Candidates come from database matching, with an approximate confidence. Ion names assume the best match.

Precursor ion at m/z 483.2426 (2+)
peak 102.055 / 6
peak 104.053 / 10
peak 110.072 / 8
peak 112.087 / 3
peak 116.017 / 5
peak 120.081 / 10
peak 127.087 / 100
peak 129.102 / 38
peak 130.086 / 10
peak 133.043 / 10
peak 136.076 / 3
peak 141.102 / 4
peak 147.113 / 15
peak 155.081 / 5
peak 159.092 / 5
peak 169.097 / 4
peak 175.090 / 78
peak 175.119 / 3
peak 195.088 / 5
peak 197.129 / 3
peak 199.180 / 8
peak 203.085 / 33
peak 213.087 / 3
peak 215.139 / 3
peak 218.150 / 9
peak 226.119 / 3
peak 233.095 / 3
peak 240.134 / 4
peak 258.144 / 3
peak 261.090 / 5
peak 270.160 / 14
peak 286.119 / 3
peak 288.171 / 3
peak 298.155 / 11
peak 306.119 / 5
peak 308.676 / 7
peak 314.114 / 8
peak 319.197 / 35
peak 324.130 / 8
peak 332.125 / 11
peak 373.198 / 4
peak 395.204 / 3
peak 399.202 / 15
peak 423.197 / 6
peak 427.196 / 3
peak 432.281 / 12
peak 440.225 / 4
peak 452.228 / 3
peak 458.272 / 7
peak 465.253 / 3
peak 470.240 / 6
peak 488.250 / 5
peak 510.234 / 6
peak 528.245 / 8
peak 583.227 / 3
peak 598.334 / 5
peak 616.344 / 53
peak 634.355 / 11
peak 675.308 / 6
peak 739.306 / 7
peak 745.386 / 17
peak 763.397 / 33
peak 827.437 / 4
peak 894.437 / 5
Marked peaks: 147.11 = y1 +K, 218.15 = y2 +A, 319.20 = y3 +T, 432.28 = y4 +I, 634.36 = y5 +W[+15.9949], 763.40 = y6 +E, 894.44 = y7 +M, 203.09 = b2 +AM, 332.13 = b3 +E, 129.10 = y1-H2O, 130.09 = y1-NH3, 616.34 = y5-H2O, 308.68 = y5-H2O^2, 745.39 = y6-H2O, 373.20 = y6-H2O^2, 314.11 = b3-H2O, 175.09 = a2, 197.13 = internal IT-H2O, 215.14 = internal IT, 233.10 = internal ME-CO, 261.09 = internal ME, 488.25 = internal W[+15.9949]ITA, 102.06 = imm(E), 104.05 = imm(M), 159.09 = imm(W)
Best hit: AMEW[+15.9949]ITAK
How sure: 0.90
Not ruled out: none close
PTMs: oxidation on W4
Bond coverage: 7 of 7
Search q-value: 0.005

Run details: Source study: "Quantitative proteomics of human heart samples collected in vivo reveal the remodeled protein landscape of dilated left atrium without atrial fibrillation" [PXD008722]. The sample under study is from Homo sapiens. Experimental condition: material: right atrium biopsy; clinical group: mitral valve regurgitation; fraction: 9. Enzyme used for proteolysis: trypsin. Mass spectrometer: Q Exactive. Fragmentation method: HCD.